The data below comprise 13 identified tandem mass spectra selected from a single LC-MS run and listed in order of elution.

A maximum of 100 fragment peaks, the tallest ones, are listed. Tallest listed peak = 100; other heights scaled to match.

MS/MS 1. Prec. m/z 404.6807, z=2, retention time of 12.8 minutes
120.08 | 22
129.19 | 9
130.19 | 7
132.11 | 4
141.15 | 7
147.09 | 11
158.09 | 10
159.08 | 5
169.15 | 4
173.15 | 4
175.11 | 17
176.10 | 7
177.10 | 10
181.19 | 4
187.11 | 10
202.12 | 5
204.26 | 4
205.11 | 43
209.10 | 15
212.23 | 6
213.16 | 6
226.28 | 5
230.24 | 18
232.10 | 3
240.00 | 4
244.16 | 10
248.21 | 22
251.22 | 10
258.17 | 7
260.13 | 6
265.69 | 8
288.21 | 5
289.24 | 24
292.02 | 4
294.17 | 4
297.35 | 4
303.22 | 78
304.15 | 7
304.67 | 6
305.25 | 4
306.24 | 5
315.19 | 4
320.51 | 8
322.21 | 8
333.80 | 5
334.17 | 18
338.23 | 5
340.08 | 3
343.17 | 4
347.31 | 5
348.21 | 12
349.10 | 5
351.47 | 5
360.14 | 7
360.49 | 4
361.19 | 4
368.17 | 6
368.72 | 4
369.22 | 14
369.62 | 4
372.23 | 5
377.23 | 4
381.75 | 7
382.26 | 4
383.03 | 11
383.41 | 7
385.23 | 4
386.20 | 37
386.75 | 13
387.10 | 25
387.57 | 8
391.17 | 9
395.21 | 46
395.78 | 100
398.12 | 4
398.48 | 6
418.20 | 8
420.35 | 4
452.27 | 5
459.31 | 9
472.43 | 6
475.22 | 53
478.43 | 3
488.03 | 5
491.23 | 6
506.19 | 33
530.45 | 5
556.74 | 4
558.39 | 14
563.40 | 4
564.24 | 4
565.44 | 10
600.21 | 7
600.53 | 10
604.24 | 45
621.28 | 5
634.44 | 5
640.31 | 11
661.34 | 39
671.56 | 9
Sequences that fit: {"FGEGDQR": "high, 99%"}
Elemental formula: C33H49N11O13 | Share of listed intensity explained: 41% | Protein: Activator of Hsp90 ATPase AHSA1-like N-terminal domain-containing protein (AB1Y20_003076, A0AB34JAZ9) | Precursor neutral mass: 807.347 Da
Marked peaks: y1-NH3 at 158.09, y1 at 175.11, a2 at 177.10, b2-H2O at 187.11, b2 at 205.11, y2 at 303.22, a3 at 306.24, b3 at 334.17, b4 at 391.17, precursor-H2O^2 at 395.78, y3 at 418.20, y4 at 475.22, b5 at 506.19, y5 at 604.24, y6 at 661.34

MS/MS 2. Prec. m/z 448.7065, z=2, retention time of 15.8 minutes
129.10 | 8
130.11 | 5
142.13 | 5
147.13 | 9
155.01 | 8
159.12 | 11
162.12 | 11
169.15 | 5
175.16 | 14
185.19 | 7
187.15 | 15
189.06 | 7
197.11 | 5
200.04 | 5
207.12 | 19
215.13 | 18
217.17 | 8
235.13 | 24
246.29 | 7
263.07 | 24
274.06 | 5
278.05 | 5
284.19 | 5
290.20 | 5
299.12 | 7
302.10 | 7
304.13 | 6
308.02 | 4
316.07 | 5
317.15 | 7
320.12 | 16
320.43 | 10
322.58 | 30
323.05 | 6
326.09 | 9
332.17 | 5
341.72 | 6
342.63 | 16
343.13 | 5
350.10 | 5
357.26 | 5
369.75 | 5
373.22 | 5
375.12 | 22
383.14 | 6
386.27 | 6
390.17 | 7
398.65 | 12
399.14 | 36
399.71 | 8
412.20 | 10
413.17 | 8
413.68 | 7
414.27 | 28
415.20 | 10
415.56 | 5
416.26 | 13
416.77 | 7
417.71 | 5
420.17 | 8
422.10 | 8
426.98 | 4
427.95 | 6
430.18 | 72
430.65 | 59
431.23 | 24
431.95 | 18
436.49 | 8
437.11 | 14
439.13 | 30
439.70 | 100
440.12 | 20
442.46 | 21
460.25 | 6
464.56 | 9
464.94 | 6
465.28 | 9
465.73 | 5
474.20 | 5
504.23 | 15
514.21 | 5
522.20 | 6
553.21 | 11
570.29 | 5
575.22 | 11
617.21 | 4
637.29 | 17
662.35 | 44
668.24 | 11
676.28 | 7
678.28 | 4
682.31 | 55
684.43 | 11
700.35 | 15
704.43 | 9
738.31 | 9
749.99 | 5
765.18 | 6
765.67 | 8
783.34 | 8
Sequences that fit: {"FSSAEEAR": "fairly high, 95%"}
Elemental formula: C37H57N11O15 | Share of listed intensity explained: 20% | Protein: RRM domain-containing protein (AB1Y20_020803, A0AB34JYN6) | Precursor neutral mass: 895.398 Da
Marked peaks: y1 at 175.16, a2 at 207.12, b2-H2O at 217.17, b2 at 235.13, y2 at 246.29, b3-H2O at 304.13, precursor-H2O^2 at 439.70, y4 or b5-H2O at 504.23, b5 at 522.20, y5 at 575.22, y6 at 662.35

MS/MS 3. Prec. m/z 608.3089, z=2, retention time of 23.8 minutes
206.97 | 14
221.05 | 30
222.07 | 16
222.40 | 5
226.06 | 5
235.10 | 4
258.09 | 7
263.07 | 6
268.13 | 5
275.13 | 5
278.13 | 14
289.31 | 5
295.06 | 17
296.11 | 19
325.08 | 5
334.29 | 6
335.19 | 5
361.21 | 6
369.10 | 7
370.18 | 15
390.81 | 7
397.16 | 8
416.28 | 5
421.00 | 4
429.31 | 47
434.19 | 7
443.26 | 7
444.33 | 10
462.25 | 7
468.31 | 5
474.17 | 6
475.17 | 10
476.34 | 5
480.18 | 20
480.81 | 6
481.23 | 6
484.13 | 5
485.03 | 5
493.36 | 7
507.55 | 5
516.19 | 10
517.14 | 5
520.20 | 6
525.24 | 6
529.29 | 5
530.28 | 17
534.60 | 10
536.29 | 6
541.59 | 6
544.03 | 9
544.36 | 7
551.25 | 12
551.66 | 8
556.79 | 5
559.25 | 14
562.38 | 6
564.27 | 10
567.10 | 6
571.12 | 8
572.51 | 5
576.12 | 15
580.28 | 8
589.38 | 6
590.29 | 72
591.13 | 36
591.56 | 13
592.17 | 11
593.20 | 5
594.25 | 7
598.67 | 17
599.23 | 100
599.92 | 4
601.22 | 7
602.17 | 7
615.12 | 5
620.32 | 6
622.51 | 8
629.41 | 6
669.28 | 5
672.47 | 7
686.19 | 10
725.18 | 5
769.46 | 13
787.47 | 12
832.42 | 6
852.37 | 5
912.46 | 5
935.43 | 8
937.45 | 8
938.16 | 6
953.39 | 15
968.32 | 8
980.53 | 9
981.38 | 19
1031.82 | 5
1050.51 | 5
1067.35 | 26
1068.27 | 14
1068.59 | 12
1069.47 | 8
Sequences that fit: {"ALAQC(cam)AATPGQK": "high, 99%"}
Elemental formula: C50H86N16O17S | Share of listed intensity explained: 22% | Protein: Calpain catalytic domain-containing protein (AB1Y20_003686, A0AB34J8D1) | Precursor neutral mass: 1214.603 Da
Marked peaks: y2 at 275.13, y4 at 429.31, a5 or y10^2 at 516.19, y5 at 530.28, b5 at 544.36, precursor-H2O^2 at 599.23, b7-NH3 at 669.28, y7 at 672.47, b7 at 686.19, b8-H2O at 769.46, b8 at 787.47, y8 at 832.42

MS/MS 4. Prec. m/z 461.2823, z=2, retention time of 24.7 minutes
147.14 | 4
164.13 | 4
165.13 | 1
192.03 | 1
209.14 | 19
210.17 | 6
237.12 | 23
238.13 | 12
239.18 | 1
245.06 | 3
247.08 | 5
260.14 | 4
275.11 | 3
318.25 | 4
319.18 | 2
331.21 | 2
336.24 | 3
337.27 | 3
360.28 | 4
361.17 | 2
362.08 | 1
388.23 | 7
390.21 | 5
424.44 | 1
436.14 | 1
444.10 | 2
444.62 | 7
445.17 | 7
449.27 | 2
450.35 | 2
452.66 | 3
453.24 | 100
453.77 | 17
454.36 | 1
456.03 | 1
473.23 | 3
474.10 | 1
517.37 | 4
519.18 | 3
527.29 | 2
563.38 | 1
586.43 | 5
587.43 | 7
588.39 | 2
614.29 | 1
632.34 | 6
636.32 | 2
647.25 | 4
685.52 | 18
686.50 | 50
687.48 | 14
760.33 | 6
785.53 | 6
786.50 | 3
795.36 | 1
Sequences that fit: {"HVVIIGQR": "high, 98%"}
Elemental formula: C41H72N14O10 | Share of listed intensity explained: 44% | Protein: 40S ribosomal protein S7 (AB1Y20_011119, A0AB34ILN5) | Precursor neutral mass: 920.550 Da
Marked peaks: a2 at 209.14, b2 at 237.12, b3-H2O at 318.25, b3 at 336.24, y3 at 360.28, precursor-NH3^2 at 453.24, y4 at 473.23, y5 at 586.43, y6 at 685.52

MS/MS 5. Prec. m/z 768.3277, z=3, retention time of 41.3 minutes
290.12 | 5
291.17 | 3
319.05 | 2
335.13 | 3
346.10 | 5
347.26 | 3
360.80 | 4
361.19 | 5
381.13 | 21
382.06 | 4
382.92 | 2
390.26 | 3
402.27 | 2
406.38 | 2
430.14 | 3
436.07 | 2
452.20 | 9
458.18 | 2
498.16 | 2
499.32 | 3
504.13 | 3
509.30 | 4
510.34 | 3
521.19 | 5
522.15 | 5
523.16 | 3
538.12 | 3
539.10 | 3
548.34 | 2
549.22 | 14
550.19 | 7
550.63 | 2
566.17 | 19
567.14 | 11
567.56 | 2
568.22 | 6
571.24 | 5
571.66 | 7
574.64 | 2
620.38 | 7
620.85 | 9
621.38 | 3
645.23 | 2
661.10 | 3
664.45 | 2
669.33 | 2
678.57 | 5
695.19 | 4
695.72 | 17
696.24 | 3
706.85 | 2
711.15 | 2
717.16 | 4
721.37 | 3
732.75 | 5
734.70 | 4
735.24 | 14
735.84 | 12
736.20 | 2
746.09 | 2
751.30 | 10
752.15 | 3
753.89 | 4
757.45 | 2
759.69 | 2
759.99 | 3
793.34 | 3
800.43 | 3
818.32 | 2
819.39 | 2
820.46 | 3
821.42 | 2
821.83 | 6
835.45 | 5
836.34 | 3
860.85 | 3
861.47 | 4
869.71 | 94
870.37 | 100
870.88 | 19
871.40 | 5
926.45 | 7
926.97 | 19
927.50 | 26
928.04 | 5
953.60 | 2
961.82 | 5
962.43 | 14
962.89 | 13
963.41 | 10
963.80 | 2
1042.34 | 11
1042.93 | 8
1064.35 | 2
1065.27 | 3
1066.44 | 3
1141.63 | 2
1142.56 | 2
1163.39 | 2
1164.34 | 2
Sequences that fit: {"GYC(cam)ANPTAGGDVPNHPADC(cam)TTK": "high, 99%"}
Elemental formula: C94H143N29O35S2 | Share of listed intensity explained: 30% | Protein: Fibronectin type-III domain-containing protein (AB1Y20_011442, A0AB34ILV7) | Precursor neutral mass: 2301.961 Da
Marked peaks: b3 at 381.13, b3 iso1 at 382.06, b4 at 452.20, y4 at 509.30, b5-NH3 at 549.22, b5 at 566.17, y14^2 at 735.24, b8 at 835.45, b8 iso1 at 836.34, y17^2 at 869.71, y19^2 at 962.43, y20^2 at 1042.34

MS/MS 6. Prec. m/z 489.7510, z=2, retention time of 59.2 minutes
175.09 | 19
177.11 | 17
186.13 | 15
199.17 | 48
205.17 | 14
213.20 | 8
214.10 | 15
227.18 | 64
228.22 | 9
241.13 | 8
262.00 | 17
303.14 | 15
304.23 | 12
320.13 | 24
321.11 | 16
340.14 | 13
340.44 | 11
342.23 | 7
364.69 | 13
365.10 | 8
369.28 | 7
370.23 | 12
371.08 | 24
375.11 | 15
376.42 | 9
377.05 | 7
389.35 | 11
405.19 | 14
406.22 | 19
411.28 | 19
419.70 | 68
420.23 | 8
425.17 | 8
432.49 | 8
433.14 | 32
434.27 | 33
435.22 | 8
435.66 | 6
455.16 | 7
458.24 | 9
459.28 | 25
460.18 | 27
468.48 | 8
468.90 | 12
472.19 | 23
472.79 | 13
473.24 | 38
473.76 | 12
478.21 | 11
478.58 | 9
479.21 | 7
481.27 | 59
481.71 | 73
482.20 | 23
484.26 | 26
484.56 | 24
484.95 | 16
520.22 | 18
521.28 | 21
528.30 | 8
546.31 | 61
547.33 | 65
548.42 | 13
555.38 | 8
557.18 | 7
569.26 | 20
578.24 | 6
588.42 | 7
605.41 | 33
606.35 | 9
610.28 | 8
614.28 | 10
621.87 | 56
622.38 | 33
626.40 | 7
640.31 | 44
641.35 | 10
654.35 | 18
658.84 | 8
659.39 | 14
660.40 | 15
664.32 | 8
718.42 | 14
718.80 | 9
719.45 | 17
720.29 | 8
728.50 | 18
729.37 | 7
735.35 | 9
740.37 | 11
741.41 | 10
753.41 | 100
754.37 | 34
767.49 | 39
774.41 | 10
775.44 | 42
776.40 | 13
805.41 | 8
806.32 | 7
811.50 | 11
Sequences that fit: {"GFDISGVQR": "fairly high, 90%"}
Elemental formula: C42H67N13O14 | Share of listed intensity explained: 13% | Protein: GHMP kinase N-terminal domain-containing protein (AB1Y20_001671, A0AB34KCB5) | Precursor neutral mass: 977.487 Da
Marked peaks: y1 at 175.09, a2 at 177.11, b2 at 205.17, y2 at 303.14, b3 at 320.13, b4 at 433.14, y4 at 459.28, b5 at 520.22, y5-H2O at 528.30, y5 at 546.31, y6 at 659.39, y7 at 774.41

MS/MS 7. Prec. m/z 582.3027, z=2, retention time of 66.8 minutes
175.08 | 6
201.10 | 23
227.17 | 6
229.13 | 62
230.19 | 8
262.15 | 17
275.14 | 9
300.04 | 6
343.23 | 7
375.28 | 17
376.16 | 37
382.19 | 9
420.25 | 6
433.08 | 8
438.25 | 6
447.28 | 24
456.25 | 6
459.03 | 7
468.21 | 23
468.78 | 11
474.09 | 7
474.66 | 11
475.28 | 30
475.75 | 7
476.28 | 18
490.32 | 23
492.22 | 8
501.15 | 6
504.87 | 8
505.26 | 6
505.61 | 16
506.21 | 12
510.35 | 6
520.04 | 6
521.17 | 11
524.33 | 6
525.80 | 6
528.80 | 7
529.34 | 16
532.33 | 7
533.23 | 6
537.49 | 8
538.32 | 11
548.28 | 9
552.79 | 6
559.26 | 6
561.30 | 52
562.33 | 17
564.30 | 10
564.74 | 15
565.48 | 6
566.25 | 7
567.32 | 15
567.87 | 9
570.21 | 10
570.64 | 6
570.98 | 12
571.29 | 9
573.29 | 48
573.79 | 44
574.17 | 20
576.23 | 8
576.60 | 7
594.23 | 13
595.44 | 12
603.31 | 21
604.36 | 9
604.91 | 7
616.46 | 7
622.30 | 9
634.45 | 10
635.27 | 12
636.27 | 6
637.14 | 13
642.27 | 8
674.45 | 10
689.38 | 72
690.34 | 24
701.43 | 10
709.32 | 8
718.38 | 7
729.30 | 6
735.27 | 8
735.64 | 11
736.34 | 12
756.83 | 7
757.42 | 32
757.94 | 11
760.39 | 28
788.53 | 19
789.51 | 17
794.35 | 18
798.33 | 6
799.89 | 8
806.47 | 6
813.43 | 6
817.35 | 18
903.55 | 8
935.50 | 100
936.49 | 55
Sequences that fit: {"VEFVQADLSR": "high, 99%"}
Elemental formula: C51H82N14O17 | Share of listed intensity explained: 45% | Protein: NAD-dependent epimerase/dehydratase domain-containing protein (AB1Y20_012236, A0AB34IRJ8) | Precursor neutral mass: 1162.591 Da
Marked peaks: y1 at 175.08, a2 at 201.10, b2 at 229.13, y2 at 262.15, y3 at 375.28, b3 at 376.16, a4 at 447.28, b4 at 475.28, y4 at 490.32, y5 at 561.30, y5 iso1 at 562.33, precursor-H2O^2 at 573.29, b5 at 603.31, b5 iso1 at 604.36, b6 at 674.45, y6 at 689.38, y6 iso1 at 690.34, y7 at 788.53, y8 at 935.50, y8 iso1 at 936.49

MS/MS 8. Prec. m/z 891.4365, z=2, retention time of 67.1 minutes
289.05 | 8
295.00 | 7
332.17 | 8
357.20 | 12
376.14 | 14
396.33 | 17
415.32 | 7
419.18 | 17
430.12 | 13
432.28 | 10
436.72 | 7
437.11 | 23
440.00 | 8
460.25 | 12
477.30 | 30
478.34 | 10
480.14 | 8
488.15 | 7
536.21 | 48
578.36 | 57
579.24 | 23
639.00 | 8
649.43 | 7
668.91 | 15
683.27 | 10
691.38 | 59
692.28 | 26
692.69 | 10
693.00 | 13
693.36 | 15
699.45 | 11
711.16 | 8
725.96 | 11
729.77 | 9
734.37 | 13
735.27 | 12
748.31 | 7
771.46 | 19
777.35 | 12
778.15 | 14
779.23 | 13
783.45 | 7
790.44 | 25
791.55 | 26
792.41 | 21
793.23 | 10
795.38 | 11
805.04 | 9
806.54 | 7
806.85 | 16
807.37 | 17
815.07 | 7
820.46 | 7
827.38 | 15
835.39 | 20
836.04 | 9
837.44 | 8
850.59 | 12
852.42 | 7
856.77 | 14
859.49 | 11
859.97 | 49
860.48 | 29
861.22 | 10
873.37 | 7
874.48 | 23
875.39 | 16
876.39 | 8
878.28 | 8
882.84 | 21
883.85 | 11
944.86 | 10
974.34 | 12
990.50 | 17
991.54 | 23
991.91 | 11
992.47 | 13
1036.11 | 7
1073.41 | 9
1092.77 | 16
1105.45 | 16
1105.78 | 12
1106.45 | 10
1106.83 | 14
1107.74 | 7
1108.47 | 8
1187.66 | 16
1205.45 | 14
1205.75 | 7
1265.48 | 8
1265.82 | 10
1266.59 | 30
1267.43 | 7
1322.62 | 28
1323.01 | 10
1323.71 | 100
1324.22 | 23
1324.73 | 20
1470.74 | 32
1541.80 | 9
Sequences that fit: {"IGAAM(ox)GC(cam)DVTVLTTSAAK": "high, 99%"}
Elemental formula: C73H128N20O27S2 | Share of listed intensity explained: 27% | Protein: Enoyl reductase (ER) domain-containing protein (AB1Y20_020016, A0AB34JWU6) | Precursor neutral mass: 1780.858 Da
Marked peaks: y3 at 289.05, b4-H2O at 295.00, y4 at 376.14, a5 at 432.28, b5 at 460.25, y5 at 477.30, y5 iso1 at 478.34, y6 at 578.36, y6 iso1 at 579.24, a7 at 649.43, y7 at 691.38, y7 iso1 at 692.28, y8 at 790.44, y16^2 at 806.54, y9-NH3 at 874.48, y9-NH3 iso1 at 875.39, b10-H2O at 974.34, y10 at 990.50, b11-H2O at 1073.41, y11 at 1105.45, y12 at 1265.48, y13 at 1322.62

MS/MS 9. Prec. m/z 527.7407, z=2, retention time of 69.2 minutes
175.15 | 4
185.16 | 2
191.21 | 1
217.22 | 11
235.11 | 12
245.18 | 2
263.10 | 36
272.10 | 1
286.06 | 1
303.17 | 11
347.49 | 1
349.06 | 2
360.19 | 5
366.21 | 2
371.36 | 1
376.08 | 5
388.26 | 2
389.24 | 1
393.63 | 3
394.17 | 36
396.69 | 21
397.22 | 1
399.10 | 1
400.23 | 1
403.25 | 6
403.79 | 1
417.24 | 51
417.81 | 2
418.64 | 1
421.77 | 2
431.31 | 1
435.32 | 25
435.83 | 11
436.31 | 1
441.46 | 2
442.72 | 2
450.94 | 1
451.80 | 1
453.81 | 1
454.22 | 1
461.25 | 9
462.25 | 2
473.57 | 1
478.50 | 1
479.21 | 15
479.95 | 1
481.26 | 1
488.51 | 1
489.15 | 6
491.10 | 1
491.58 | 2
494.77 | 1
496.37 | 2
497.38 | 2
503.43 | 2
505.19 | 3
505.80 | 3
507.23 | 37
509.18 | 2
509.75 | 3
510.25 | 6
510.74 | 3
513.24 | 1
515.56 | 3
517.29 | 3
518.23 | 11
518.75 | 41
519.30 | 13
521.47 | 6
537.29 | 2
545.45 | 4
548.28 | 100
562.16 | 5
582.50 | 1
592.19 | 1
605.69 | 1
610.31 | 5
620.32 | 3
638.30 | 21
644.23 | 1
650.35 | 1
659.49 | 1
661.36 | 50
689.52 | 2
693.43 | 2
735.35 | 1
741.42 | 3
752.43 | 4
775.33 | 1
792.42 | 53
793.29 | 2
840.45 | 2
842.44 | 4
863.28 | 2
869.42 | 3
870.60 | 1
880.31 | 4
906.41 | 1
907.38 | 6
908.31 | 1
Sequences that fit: {"FDMLMNQR": "high, 99%"}
Elemental formula: C44H71N13O13S2 | Share of listed intensity explained: 71% | Protein: DUF6815 domain-containing protein (AB1Y20_007613, A0AB34IVD7) | Precursor neutral mass: 1053.467 Da
Marked peaks: y1 at 175.15, a2 at 235.11, b2-H2O at 245.18, b2 at 263.10, y2 at 303.17, a3 at 366.21, b3-H2O at 376.08, b3 at 394.17, y6^2 at 396.69, y3 at 417.24, a4 at 479.21, b4-H2O at 489.15, b4 at 507.23, precursor-H2O^2 at 518.75, y4 at 548.28, a5 at 610.31, b5-H2O at 620.32, b5 at 638.30, y5 at 661.36, b6 at 752.43, y6 at 792.42, y6 iso1 at 793.29, b7-NH3 at 863.28, b7 at 880.31, y7 at 907.38, y7 iso1 at 908.31

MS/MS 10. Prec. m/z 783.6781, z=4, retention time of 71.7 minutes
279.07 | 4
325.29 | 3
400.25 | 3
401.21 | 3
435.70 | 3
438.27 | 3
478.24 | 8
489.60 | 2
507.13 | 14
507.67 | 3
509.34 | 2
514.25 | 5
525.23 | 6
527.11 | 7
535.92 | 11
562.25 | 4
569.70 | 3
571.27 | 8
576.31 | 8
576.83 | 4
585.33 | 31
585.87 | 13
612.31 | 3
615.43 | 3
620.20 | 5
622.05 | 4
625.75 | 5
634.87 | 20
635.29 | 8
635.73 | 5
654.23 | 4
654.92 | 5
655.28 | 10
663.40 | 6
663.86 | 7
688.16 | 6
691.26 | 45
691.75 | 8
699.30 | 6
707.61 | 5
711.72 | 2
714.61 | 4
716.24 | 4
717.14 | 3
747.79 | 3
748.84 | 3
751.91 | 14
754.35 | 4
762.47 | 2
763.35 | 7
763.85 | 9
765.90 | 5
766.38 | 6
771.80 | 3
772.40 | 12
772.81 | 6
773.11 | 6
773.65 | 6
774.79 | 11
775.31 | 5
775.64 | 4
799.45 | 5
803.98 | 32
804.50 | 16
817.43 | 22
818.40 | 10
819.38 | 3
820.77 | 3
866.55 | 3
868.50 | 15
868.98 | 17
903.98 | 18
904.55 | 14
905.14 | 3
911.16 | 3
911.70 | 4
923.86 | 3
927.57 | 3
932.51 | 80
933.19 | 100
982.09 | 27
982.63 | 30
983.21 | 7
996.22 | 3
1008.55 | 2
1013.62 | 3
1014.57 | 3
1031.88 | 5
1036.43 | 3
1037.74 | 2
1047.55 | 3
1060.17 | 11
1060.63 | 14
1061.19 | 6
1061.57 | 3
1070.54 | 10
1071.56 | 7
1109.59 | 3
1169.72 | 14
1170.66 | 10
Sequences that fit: {"FRPVDTTPVGVVGAEPIEEVKPKPATQAAK": "high, 99%"}
Elemental formula: C141H231N37O43 | Share of listed intensity explained: 48% | Protein: WIBG Mago-binding domain-containing protein (AB1Y20_016463, A0AB34IFY5) | Precursor neutral mass: 3130.683 Da
Marked peaks: b3 at 401.21, b10^2 at 535.92, y6-H2O at 571.27, b11^2 at 585.33, b5 at 615.43, b12^2 at 635.29, y19^3 at 655.28, b6 at 716.24, b15^2 at 763.85, y15^2 at 803.98, b7 at 817.43, b7 iso1 at 818.40, y16^2 or b17^2 at 868.50, y17^2 at 903.98, y18^2 at 932.51, b18^2 at 933.19, y19^2 at 982.09, b9 at 1013.62, b9 iso1 at 1014.57, y21^2 at 1060.17, b10 at 1070.54, b10 iso1 at 1071.56, b11 at 1169.72, b11 iso1 at 1170.66

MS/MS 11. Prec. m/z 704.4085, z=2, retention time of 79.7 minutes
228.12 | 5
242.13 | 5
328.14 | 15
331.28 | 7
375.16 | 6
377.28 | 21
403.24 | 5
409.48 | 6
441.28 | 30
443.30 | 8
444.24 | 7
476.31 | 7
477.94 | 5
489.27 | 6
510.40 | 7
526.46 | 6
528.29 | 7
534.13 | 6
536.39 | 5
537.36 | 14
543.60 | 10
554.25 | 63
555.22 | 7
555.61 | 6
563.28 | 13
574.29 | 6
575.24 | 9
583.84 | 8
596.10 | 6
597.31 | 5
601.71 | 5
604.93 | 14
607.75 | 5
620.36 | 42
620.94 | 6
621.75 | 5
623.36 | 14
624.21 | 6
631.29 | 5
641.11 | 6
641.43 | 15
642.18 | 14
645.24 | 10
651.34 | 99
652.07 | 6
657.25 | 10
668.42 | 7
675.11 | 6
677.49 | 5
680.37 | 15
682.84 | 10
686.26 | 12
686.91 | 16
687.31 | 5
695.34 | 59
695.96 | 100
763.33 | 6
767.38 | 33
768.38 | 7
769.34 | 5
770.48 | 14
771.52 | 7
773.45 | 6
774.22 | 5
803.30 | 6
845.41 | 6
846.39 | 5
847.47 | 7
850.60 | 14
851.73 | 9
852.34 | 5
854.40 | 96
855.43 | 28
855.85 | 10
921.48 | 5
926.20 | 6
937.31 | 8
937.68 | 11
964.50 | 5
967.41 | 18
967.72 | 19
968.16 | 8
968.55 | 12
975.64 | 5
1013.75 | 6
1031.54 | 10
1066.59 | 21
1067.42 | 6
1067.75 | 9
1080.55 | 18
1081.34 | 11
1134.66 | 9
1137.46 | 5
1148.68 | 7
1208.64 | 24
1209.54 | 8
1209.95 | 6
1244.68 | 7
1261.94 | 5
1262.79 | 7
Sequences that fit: {"ELVESGIHVLAIK": "high, 99%"}
Elemental formula: C64H110N16O19 | Share of listed intensity explained: 13% | Protein: Pyruvate carboxylase (AB1Y20_000691, A0AB34K658) | Precursor neutral mass: 1406.802 Da
Marked peaks: y2-H2O at 242.13, y3 at 331.28, a4 at 443.30, y5 at 543.60, y6 at 680.37, precursor-H2O^2 at 695.34, b8-H2O at 847.47, y8 at 850.60, y8 iso1 at 851.73, y9 at 937.68, b9 at 964.50, y10 at 1066.59, y10 iso1 at 1067.42

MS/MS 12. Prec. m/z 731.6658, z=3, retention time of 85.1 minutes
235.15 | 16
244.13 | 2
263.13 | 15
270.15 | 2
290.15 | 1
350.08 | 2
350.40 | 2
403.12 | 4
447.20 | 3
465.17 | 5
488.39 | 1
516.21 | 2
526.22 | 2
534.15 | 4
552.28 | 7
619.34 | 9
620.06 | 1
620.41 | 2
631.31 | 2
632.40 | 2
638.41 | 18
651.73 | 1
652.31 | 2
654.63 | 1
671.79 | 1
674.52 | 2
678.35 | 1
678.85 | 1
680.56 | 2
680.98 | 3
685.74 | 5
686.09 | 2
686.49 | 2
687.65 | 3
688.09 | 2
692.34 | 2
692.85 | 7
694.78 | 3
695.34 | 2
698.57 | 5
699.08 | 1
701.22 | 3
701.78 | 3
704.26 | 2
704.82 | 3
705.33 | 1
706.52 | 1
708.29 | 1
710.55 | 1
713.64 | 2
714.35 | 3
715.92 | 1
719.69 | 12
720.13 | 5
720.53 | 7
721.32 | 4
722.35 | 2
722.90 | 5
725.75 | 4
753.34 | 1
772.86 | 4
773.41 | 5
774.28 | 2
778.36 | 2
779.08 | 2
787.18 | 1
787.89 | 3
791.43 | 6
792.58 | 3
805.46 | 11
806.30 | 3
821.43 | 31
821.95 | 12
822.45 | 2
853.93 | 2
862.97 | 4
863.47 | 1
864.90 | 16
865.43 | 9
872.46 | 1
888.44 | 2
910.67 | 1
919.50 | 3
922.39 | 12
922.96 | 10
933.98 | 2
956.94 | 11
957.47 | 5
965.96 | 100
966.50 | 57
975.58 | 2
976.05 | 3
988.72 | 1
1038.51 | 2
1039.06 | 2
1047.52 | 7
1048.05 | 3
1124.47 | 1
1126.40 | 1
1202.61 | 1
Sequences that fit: {"VYSDSPPGEHGFDPM(ox)GFIPK": "high, 99%"}
Elemental formula: C100H141N23O31S | Share of listed intensity explained: 47% | Protein: Uncharacterized protein (AB1Y20_013864, A0AB34IE70) | Precursor neutral mass: 2191.976 Da
Marked peaks: a2 at 235.15, b2 at 263.13, b3 at 350.40, b4-H2O at 447.20, b4 at 465.17, b5 at 552.28, y18-H2O^3 at 638.41, b13^2 at 694.78, y14^2 at 772.86, y7 at 805.46, y7 iso1 at 806.30, y15^2 at 821.43, y16^2 at 864.90, y17^2 at 922.39, y18-H2O^2 at 956.94, y18^2 at 965.96, b18^2 at 975.58, y19^2 at 1047.52

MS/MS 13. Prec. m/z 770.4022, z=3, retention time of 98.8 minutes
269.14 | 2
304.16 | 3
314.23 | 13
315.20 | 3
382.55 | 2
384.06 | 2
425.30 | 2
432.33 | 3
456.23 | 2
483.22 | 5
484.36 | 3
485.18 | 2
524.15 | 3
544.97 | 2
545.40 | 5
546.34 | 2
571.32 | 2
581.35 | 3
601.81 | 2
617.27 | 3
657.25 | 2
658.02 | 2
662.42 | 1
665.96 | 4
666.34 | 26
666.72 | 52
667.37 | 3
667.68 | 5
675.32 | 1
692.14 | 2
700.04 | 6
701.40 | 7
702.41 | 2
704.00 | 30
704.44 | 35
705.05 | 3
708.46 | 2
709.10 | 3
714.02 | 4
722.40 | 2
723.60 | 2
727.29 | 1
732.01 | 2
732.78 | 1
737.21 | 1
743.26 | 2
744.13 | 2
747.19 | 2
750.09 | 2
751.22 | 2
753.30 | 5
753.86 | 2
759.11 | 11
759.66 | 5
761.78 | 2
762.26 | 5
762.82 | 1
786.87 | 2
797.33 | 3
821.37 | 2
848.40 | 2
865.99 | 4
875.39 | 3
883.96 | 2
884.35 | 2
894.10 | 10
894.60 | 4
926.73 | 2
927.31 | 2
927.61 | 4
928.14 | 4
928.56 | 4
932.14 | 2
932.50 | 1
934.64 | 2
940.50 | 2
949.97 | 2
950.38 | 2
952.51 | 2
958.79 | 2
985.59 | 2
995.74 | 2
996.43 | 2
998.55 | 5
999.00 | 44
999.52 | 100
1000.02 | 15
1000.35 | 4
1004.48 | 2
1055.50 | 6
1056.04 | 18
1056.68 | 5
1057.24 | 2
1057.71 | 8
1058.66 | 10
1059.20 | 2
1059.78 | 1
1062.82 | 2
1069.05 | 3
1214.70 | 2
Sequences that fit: {"TVLPIGNPESVFAYGPVHQGAR": "fairly high, 90%"}
Elemental formula: C105H161N29O30 | Share of listed intensity explained: 19% | Protein: Dolichyl-diphosphooligosaccharide--protein glycosyltransferase subunit 1 (AB1Y20_012009, A0AB34IQ38) | Precursor neutral mass: 2308.185 Da
Marked peaks: b3 at 314.23, y19^3 at 666.34, y20^3 at 704.00, y14^2 at 759.66, y19^2 at 999.00

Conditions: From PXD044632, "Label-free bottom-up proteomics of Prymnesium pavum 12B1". Sample from Prymnesium parvum. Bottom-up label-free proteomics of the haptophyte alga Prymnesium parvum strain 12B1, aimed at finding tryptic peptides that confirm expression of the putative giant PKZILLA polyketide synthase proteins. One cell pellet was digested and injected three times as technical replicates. Conditions of this sample: strain: 12B1; material: lyophilized cell pellet; extract: tryptic peptides (urea/SDS lysate). Digested with trypsin. Spectra from Orbitrap Fusion, fragmentation method CID. The fragment scans are low resolution (about ±0.5 m/z).